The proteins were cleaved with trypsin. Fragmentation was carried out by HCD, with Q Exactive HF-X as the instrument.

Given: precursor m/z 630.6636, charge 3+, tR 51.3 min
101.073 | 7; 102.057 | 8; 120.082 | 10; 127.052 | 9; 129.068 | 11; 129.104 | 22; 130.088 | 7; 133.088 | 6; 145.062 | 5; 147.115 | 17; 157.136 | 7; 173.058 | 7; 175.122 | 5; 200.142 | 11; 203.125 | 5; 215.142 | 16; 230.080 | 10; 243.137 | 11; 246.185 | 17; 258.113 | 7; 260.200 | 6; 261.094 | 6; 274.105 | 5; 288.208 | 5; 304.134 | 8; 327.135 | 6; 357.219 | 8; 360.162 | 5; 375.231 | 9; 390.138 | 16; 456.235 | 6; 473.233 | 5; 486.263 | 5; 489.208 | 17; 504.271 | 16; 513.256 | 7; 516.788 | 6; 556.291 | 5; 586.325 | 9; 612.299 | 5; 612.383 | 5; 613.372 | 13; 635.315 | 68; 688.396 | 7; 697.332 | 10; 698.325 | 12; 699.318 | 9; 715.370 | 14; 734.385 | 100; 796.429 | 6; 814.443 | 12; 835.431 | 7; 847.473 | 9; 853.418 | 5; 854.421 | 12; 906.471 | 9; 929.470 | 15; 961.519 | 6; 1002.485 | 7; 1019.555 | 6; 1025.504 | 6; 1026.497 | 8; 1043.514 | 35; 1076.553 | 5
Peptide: GDTAKIEVDNIVMEEVK
Confidence in the match: confident
Modified residues: none | Chemical formula: C80H136N20O30S | Theoretical neutral mass: 1888.9452 Da | Explained intensity: 72% | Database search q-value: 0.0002 | Source protein: Extracellular electron transfer flavoprotein PplA (pplA, A0AAW9K6Z1) | Residues: 296-312 | Species: Carnobacterium maltaromaticum | Measured neutral mass: 1888.969 Da
What each peak is: 734.385: y(6), 635.315: y(5), 1043.514: b(10), 129.104: y(1)-H2O, 246.185: y(2), 489.208: int. VMEE, 147.115: y(1), 215.142: int. IE-CO, 390.138: int. MEE, 504.271: y(4), 929.470: b(9), 715.370: b(7), 814.443: b(8), 243.137: int. IE, 200.142: int. AK, 230.080: int. DN, 847.473: y(7), 586.325: b(6), 375.231: y(3), 1026.497: b(10)-NH3, 102.057: Imm-E, 357.219: y(3)-H2O, 130.088: y(1)-NH3, 173.058: b(2), 513.256: b(10)-H2O++, 961.519: y(8), 327.135: b(4)-H2O, 456.235: b(9)-H2O++, 261.094: int. ME, 1025.504: b(10)-H2O, 796.429: b(8)-H2O, 1076.553: y(9), 274.105: b(3), 486.263: y(4)-H2O, 145.062: a(2), 360.162: int. VME